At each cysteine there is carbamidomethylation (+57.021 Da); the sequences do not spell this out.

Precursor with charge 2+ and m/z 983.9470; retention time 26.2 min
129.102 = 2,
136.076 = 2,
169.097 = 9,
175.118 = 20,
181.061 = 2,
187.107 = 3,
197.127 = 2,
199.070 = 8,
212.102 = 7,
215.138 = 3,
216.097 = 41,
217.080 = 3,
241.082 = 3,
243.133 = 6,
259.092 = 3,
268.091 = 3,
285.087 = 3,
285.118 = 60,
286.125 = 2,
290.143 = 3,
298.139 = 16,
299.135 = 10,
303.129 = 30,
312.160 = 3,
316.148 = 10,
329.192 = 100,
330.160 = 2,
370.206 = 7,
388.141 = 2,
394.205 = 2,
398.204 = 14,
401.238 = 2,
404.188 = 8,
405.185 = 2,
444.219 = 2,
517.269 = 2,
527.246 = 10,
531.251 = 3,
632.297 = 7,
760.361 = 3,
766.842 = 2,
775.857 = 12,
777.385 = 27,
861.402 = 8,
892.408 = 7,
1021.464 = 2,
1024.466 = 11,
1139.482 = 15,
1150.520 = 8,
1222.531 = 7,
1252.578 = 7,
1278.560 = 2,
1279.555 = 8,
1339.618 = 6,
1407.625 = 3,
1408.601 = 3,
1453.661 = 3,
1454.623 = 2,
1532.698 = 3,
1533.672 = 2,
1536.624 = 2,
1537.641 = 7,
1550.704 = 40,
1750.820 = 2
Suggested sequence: SQSLPNSLDYTQTSDPGR as its M+1 isotope
Certainty: probable
Alternatives: none close
Elemental formula: C81H128N24O33; Matched intensity: 72%; Protein: Regulator of microtubule dynamics protein 3 (RMDN3, Q96TC7); Position in protein: 44-61; Protein's organism: Homo sapiens; Neutral mass: 1965.879 Da (M+1 peak)
Peak annotations:
- y1, 175.118
- y3, 329.192
- y4, 444.219
- y5, 531.251
- y6, 632.297
- y7, 760.361
- y8, 861.402
- y9, 1024.466
- y11, 1252.578
- y12, 1339.618
- y13, 1453.661
- y14, 1550.704
- y14^2+, 775.857
- y16, 1750.820
- b2, 216.097
- b3, 303.129
- y14-18, 1532.698
- y14-17, 1533.672
- b2-17, 199.070
- b3-18, 285.118
- b4-18, 398.204
- int. PN, 212.102
- int. SLD-18, 298.139
- int. PNS, 299.135
- int. SLD, 316.148
- int. PNSLD, 527.246
- Imm-Y, 136.076

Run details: The sample is from Homo sapiens. Experimental condition: material: primary proximal tubular epithelial cells; method: SILAC spike-in (heavy reference), Q Exactive. Fragmentation mode: HCD.